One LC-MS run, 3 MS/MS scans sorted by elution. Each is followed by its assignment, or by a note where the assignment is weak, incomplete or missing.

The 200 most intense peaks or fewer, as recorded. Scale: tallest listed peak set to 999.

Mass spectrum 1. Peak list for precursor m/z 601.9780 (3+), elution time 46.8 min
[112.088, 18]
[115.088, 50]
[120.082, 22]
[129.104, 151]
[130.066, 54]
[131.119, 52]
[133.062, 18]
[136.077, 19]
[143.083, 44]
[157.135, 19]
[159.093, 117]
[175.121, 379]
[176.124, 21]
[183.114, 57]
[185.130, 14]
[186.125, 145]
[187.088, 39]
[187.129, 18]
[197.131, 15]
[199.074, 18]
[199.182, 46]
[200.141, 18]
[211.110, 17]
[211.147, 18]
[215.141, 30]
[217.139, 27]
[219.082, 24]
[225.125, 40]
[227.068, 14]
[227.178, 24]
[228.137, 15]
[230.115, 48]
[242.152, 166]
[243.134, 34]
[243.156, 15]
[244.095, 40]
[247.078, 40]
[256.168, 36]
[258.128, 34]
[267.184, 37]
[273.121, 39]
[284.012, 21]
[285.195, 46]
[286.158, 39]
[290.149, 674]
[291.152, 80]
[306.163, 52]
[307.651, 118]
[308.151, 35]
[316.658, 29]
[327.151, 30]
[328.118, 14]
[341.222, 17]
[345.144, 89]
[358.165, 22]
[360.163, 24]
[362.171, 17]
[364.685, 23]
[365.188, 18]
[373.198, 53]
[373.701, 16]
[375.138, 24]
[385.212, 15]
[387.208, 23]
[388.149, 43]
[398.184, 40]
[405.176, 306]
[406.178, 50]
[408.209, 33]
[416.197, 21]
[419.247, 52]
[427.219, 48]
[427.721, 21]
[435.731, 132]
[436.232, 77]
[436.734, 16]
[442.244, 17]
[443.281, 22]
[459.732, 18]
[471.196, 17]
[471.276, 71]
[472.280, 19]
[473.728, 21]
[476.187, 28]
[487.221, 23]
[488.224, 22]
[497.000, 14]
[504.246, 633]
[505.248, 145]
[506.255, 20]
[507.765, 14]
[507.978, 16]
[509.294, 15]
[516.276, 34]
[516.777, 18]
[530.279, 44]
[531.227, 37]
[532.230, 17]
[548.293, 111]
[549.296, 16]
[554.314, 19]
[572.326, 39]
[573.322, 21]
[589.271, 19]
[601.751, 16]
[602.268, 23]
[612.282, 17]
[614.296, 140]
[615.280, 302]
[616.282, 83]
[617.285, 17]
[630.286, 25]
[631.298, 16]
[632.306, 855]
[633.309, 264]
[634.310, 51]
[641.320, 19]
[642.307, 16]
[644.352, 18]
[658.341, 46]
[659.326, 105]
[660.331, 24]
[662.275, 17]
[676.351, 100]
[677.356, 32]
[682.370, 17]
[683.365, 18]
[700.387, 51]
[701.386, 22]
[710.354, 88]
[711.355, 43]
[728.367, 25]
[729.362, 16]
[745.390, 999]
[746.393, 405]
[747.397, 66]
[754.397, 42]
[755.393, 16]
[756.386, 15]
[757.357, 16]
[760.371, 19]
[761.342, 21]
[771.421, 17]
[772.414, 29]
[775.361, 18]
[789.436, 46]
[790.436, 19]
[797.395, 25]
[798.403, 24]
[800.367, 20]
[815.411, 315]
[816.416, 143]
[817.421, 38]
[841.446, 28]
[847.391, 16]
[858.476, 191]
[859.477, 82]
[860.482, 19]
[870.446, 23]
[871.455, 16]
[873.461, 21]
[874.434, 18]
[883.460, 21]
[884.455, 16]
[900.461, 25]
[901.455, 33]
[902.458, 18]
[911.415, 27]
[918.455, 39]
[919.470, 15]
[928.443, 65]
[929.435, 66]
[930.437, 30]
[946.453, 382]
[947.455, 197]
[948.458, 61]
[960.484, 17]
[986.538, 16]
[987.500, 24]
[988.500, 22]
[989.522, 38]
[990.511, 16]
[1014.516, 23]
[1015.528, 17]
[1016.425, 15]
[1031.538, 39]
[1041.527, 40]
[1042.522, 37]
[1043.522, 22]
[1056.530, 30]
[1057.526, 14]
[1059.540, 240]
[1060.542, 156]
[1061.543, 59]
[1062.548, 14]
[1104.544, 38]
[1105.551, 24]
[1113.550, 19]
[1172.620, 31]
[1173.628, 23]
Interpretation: GKVWTQDMILQVDDR
Certainty: 99%
Matched intensity: 76%; Backbone bonds with an ion: 13 of 14
Peak identities: [(175.121, "y1"), (290.149, "y2"), (405.176, "y3"), (504.246, "y4"), (632.306, "y5"), (316.658, "y5++"), (745.390, "y6"), (373.198, "y6++"), (858.476, "y7"), (989.522, "y8"), (1104.544, "y9"), (760.371, "y12++"), (186.125, "b2"), (285.195, "b3"), (471.276, "b4"), (572.326, "b5"), (700.387, "b6"), (815.411, "b7"), (408.209, "b7++"), (946.453, "b8"), (473.728, "b8++"), (1059.540, "b9"), (1172.620, "b10"), (273.121, "y2-NH3"), (388.149, "y3-NH3"), (487.221, "y4-NH3"), (614.296, "y5-H2O"), (615.280, "y5-NH3"), (307.651, "y5-H2O++"), (728.367, "y6-NH3"), (364.685, "y6-NH3++"), (841.446, "y7-NH3"), (267.184, "b3-H2O"), (554.314, "b5-H2O"), (682.370, "b6-H2O"), (797.395, "b7-H2O"), (928.443, "b8-H2O"), (929.435, "b8-NH3"), (1041.527, "b9-H2O"), (443.281, "a4"), (918.455, "a8"), (1031.538, "a9"), (199.182, "IL-CO internal"), (200.141, "QV-CO internal"), (219.082, "DM-CO internal"), (227.178, "IL internal"), (228.137, "QV internal"), (230.115, "TQ internal"), (242.152, "LQ internal"), (244.095, "QD internal"), (247.078, "DM internal"), (286.158, "VW internal"), (341.222, "LQV internal"), (345.144, "TQD internal"), (360.163, "DMI internal"), (375.138, "QDM internal"), (387.208, "VWT internal"), (398.184, "WTQ-H2O internal"), (416.197, "WTQ internal"), (476.187, "TQDM internal"), (488.224, "QDMI internal"), (531.227, "WTQD internal"), (112.088, "imm. R-NH3"), (159.093, "imm. W"), (176.124, "y1 iso1"), (187.129, "b2 iso1"), (243.156, "LQ internal iso1"), (291.152, "y2 iso1"), (308.151, "y5-H2O++ iso1"), (365.188, "y6-NH3++ iso1"), (373.701, "y6++ iso1"), (406.178, "y3 iso1"), (472.280, "b4 iso1"), (505.248, "y4 iso1"), (506.255, "y4 iso2"), (532.230, "WTQD internal iso1"), (616.282, "y5-NH3 iso1"), (617.285, "y5-NH3 iso2"), (633.309, "y5 iso1"), (634.310, "y5 iso2"), (701.386, "b6 iso1"), (746.393, "y6 iso1"), (747.397, "y6 iso2"), (798.403, "b7-H2O iso1"), (816.416, "b7 iso1"), (817.421, "b7 iso2"), (859.477, "y7 iso1"), (860.482, "y7 iso2"), (930.437, "b8-NH3 iso1"), (947.455, "b8 iso1"), (948.458, "b8 iso2"), (1042.522, "b9-H2O iso1"), (1043.522, "b9-H2O iso2"), (1060.542, "b9 iso1"), (1061.543, "b9 iso2"), (1062.548, "b9 iso3"), (1105.551, "y9 iso1"), (1173.628, "b10 iso1")]

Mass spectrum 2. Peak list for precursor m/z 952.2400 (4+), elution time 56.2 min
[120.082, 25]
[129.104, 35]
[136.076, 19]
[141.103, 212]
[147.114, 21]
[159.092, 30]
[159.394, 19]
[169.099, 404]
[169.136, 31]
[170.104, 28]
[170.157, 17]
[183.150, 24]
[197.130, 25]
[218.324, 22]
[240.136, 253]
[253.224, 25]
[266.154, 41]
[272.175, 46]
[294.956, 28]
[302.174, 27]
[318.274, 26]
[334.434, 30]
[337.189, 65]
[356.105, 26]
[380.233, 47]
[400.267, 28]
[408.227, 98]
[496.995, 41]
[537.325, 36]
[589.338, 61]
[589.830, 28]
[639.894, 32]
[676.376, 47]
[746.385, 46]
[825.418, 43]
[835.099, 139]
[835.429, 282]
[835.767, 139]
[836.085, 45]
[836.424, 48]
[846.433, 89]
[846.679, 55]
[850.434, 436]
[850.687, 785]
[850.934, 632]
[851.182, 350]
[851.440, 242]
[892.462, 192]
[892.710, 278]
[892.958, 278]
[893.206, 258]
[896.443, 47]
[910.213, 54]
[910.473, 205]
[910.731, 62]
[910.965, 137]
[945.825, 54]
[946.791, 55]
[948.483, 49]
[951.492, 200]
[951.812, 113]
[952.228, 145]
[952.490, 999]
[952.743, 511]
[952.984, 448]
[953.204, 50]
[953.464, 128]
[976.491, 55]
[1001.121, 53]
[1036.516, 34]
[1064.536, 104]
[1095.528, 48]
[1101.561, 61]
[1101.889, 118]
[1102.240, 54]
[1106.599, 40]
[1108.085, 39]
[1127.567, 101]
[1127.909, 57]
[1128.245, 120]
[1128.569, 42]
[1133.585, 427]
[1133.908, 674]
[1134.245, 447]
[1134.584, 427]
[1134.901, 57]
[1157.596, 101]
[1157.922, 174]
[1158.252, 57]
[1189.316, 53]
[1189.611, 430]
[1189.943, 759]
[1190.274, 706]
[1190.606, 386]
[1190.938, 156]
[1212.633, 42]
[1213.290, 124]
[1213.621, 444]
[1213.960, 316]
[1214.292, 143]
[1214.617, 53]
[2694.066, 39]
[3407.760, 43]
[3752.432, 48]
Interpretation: APAPAPPGTVTQ(+0.98)VDVRSRVAAWSAWAADQGDFEKPR
Certainty: 50%
Runners-up: APAPAPPGTVTQVDVRSRVAAWSAWAADQGDFEKPR via the M+1 peak (40%)
Peak identities (best match): [(272.175, "y2"), (400.267, "y3"), (676.376, "y5"), (976.491, "y8"), (835.099, "y22+++"), (1133.585, "y31+++"), (1189.611, "y33+++"), (892.462, "y33++++"), (1213.290, "y34+++"), (910.213, "y34++++"), (169.099, "b2"), (240.136, "b3"), (337.189, "b4"), (408.227, "b5"), (1106.599, "b22-NH3++"), (141.103, "a2"), (380.233, "a5"), (266.154, "PAP internal"), (302.174, "TVT internal"), (120.082, "imm. F"), (159.092, "imm. W"), (170.104, "b2 iso1"), (835.429, "y22+++ iso1"), (835.767, "y22+++ iso2"), (892.710, "y33++++ iso1"), (892.958, "y33++++ iso2"), (893.206, "y33++++ iso3"), (1189.943, "y33+++ iso1"), (1190.274, "y33+++ iso2"), (1190.606, "y33+++ iso3"), (1213.621, "y34+++ iso1"), (1213.960, "y34+++ iso2"), (1214.292, "y34+++ iso3")]

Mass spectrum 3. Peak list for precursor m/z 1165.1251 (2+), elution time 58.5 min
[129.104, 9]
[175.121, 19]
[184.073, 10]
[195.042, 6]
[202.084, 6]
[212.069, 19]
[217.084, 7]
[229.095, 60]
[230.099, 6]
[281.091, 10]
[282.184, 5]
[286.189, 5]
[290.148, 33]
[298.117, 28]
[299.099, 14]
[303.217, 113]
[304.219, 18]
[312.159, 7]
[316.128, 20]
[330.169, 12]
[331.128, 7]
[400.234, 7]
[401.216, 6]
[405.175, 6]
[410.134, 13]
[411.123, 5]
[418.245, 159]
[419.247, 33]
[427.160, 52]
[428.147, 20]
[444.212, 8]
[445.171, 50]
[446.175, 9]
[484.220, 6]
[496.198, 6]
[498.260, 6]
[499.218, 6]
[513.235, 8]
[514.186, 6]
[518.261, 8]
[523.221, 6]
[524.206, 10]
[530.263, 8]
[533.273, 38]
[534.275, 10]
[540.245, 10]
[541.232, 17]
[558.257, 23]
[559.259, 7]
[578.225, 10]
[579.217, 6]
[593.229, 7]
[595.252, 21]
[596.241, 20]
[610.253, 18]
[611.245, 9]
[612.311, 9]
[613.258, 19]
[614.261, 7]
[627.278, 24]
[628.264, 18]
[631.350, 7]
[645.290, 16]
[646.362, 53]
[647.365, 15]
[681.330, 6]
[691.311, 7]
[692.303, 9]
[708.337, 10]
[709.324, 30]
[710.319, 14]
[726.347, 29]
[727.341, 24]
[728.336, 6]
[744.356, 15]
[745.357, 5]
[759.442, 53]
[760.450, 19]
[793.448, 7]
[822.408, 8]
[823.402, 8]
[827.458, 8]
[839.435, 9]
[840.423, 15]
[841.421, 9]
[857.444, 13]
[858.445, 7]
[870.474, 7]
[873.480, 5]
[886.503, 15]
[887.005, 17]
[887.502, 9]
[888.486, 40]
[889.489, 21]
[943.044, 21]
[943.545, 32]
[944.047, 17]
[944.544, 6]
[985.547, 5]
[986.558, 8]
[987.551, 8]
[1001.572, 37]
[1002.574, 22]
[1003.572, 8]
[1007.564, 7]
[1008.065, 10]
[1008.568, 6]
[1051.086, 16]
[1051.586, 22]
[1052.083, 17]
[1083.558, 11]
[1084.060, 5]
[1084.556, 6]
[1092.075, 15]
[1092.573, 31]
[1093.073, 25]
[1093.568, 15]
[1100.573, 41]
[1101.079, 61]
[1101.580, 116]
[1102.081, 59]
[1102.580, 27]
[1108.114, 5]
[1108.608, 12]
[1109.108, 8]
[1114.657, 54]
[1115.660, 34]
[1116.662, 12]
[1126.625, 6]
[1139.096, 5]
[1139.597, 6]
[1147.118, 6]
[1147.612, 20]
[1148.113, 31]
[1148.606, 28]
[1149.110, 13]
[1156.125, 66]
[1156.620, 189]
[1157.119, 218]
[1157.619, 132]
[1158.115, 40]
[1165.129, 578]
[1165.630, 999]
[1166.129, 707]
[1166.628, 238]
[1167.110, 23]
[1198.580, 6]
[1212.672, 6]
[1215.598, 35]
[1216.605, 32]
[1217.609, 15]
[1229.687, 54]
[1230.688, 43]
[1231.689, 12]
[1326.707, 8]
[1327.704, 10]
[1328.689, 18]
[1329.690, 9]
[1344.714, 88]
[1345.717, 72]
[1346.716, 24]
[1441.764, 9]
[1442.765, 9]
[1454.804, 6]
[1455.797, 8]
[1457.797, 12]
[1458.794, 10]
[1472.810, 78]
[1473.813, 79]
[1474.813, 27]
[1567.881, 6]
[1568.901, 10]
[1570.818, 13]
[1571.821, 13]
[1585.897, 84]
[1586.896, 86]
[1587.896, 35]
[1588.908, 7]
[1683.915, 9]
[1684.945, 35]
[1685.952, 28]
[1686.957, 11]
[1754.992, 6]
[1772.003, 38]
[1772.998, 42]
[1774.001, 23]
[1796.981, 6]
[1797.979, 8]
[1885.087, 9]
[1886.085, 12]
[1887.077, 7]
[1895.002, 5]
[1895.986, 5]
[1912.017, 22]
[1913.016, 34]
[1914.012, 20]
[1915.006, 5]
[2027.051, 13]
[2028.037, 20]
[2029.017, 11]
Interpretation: NNSELSVLKDDILEILDDRK
Certainty: 99%
Matched intensity: 86%; Backbone bonds with an ion: 19 of 19
Peak identities: [(303.217, "y2"), (418.245, "y3"), (533.273, "y4"), (646.362, "y5"), (759.442, "y6"), (888.486, "y7"), (1001.572, "y8"), (1114.657, "y9"), (1229.687, "y10"), (1344.714, "y11"), (1472.810, "y12"), (1585.897, "y13"), (793.448, "y13++"), (1772.003, "y15"), (886.503, "y15++"), (1885.087, "y16"), (943.044, "y16++"), (1007.564, "y17++"), (1051.086, "y18++"), (1108.114, "y19++"), (229.095, "b2"), (316.128, "b3"), (445.171, "b4"), (558.257, "b5"), (645.290, "b6"), (744.356, "b7"), (857.444, "b8"), (985.547, "b9"), (1100.573, "b10"), (1215.598, "b11"), (1328.689, "b12"), (1441.764, "b13"), (1570.818, "b14"), (1796.981, "b16"), (1912.017, "b17"), (2027.051, "b18"), (1092.075, "b19++"), (129.104, "y1-H2O"), (286.189, "y2-NH3"), (400.234, "y3-H2O"), (401.216, "y3-NH3"), (870.474, "y7-H2O"), (1326.707, "y11-H2O"), (1454.804, "y12-H2O"), (1567.881, "y13-H2O"), (212.069, "b2-NH3"), (298.117, "b3-H2O"), (299.099, "b3-NH3"), (427.160, "b4-H2O"), (428.147, "b4-NH3"), (540.245, "b5-H2O"), (541.232, "b5-NH3"), (627.278, "b6-H2O"), (628.264, "b6-NH3"), (726.347, "b7-H2O"), (839.435, "b8-H2O"), (840.423, "b8-NH3"), (1198.580, "b11-NH3"), (1083.558, "b19-NH3++"), (530.263, "a5"), (1156.125, "precursor-H2O++"), (1156.620, "precursor-NH3++"), (1165.129, "precursor++"), (184.073, "NS-H2O internal"), (202.084, "NS internal"), (217.084, "SE internal"), (312.159, "SEL-H2O internal"), (330.169, "SEL internal"), (331.128, "NSE internal"), (444.212, "NSEL internal"), (230.099, "b2 iso1"), (304.219, "y2 iso1"), (419.247, "y3 iso1"), (446.175, "b4 iso1"), (534.275, "y4 iso1"), (559.259, "b5 iso1"), (647.365, "y5 iso1"), (745.357, "b7 iso1"), (760.450, "y6 iso1"), (841.421, "b8-NH3 iso1"), (858.445, "b8 iso1"), (887.005, "y15++ iso1"), (887.502, "y15++ iso2"), (889.489, "y7 iso1"), (943.545, "y16++ iso1"), (944.047, "y16++ iso2"), (944.544, "y16++ iso3"), (1002.574, "y8 iso1"), (1003.572, "y8 iso2"), (1008.065, "y17++ iso1"), (1008.568, "y17++ iso2"), (1051.586, "y18++ iso1"), (1052.083, "y18++ iso2"), (1084.060, "b19-NH3++ iso1"), (1084.556, "b19-NH3++ iso2"), (1092.573, "b19++ iso1"), (1093.073, "b19++ iso2"), (1093.568, "b19++ iso3"), (1108.608, "y19++ iso1"), (1109.108, "y19++ iso2"), (1115.660, "y9 iso1"), (1116.662, "y9 iso2"), (1157.119, "precursor-NH3++ iso1"), (1157.619, "precursor-NH3++ iso2"), (1158.115, "precursor-NH3++ iso3"), (1165.630, "precursor++ iso1"), (1166.129, "precursor++ iso2"), (1166.628, "precursor++ iso3"), (1216.605, "b11 iso1"), (1217.609, "b11 iso2"), (1230.688, "y10 iso1"), (1231.689, "y10 iso2"), (1327.704, "y11-H2O iso1"), (1329.690, "b12 iso1"), (1345.717, "y11 iso1"), (1346.716, "y11 iso2"), (1442.765, "b13 iso1"), (1455.797, "y12-H2O iso1"), (1473.813, "y12 iso1"), (1474.813, "y12 iso2"), (1571.821, "b14 iso1"), (1586.896, "y13 iso1"), (1587.896, "y13 iso2"), (1588.908, "y13 iso3"), (1772.998, "y15 iso1"), (1774.001, "y15 iso2"), (1797.979, "b16 iso1"), (1886.085, "y16 iso1"), (1887.077, "y16 iso2"), (1913.016, "b17 iso1"), (1914.012, "b17 iso2"), (1915.006, "b17 iso3")]

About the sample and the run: The sample under study is from Homo sapiens. The digest was prepared with trypsin. The technique used to fragment the peptides was HCD.